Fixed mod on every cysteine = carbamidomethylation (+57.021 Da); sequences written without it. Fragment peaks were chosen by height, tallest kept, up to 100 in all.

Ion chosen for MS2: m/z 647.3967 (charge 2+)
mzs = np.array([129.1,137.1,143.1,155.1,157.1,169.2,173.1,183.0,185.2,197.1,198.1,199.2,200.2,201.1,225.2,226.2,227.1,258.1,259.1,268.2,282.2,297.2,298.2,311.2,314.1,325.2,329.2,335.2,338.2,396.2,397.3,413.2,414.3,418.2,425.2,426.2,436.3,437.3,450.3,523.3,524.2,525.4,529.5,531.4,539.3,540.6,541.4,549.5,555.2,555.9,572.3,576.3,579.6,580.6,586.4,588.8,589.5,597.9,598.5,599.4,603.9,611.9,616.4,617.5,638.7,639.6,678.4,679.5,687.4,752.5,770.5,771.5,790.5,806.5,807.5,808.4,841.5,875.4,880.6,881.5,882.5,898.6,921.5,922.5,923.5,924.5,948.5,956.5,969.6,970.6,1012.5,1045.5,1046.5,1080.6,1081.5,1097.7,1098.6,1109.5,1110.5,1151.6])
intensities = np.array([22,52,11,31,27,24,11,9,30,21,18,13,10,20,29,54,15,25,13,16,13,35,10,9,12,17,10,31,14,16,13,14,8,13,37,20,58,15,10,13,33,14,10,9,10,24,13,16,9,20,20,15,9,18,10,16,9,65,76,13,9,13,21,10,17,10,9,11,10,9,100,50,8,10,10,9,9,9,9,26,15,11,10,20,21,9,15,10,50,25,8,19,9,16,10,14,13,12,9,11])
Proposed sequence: VPQAQPTK(+8.01)PALK(+8.01)
Confidence: 99%
Other candidates: none in contention
Mods: a heavy SILAC label on K8 and a heavy SILAC label on K12
Calculated monoisotopic mass: 1292.7787 Da
Error: +0.1 ppm
Matched intensity: 41%
Backbone bonds with an ion: 9 of 11
Protein match: Double-stranded RNA-binding protein Staufen homolog 1 (STAU1, O95793)
Location: 356-367
Precursor neutral mass: 1292.779 Da
Labelled peaks: y(7) (770.5); y(11) 2+ (597.9); y(4) (436.3); y(1)-H2O (137.1); y(7) isotope (771.5); y(9) (969.6); a(3) (297.2); b(5) (524.2); y(1) (155.1); y(8)-NH3 (881.5); y(9) isotope (970.6); a(2) (169.2); b(2) (197.1); y(5) (572.3); b(3) (325.2); y(2) (268.2); y(10)-NH3 (1080.6); b(4) (396.2); y(10) 2+ (549.5); y(4) isotope (437.3); y(8)-NH3 isotope (882.5); y(10) (1097.7); b(5) isotope (525.4); y(4)-H2O (418.2); y(8) (898.6); y(10)-NH3 isotope (1081.5); y(7)-H2O (752.5); y(8)-H2O (880.6)

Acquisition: The sample was sourced from Homo sapiens. The peptides were measured on Orbitrap Fusion. Fragment m/z values are accurate only to about 0.5.